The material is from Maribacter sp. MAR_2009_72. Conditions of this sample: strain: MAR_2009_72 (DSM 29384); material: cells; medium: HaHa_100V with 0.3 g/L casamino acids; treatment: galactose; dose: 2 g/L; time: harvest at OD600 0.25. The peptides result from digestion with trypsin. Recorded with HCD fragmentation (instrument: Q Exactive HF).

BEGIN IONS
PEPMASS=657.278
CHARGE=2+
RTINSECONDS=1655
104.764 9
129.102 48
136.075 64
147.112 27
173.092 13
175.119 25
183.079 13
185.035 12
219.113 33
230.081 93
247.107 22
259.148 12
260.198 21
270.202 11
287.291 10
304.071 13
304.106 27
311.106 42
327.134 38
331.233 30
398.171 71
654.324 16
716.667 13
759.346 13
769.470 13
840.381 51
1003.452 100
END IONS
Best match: YM[Oxidation]YGETQSYR (confidence 90%)
Calculated mass: 1312.5394 Da; Backbone bonds with an ion: 4 of 9; Observed mass: 1312.541 Da
Fragment ions: 136.075 Y immonium, 175.119 y1, 247.107 b2-CH4SO, 311.106 b2, 654.324 y5, 840.381 y7, 1003.452 y8